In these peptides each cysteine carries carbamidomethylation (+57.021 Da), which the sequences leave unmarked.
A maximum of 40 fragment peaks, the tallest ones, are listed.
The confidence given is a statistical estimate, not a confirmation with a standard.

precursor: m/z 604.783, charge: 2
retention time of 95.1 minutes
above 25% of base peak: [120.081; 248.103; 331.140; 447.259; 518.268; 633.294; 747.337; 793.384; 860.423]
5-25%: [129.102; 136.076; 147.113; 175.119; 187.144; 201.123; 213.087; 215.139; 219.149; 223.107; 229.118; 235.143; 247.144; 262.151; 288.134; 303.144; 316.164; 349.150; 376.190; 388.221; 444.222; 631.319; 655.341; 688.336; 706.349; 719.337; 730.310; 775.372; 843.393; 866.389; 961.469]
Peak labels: 120.08 (immonium F), 175.12 (y1), 187.14 (TL-CO internal), 215.14 (TL internal), 248.10 (b2), 262.15 (y2), 331.14 (b3-H2O), 349.15 (b3), 376.19 (y3), 444.22 (b4-H2O), 518.27 (y5), 633.29 (y6), 730.31 (y7-NH3), 747.34 (y7), 843.39 (y8-NH3), 860.42 (y8), 961.47 (y9)
Sequences that fit:
1. (+43.01)-GFTLNDAANSR [firm]
PTMs: carbamylation on the N-terminus
Share of listed intensity explained: 60%
Cleavages seen: 8 of 10
Source protein: Leucine-rich PPR motif-containing protein, mitochondrial (LRPPRC, P42704)
Location: 1099-1109
Species: Homo sapiens
Order taken from the database: G1-F2

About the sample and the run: The origin of the sample is Homo sapiens. The sample: run type: fraction series; strain: HEK293; material: cells; dose: 250 µg peptide; fraction: 01. Proteins were digested with trypsin. Fragmentation was done with HCD.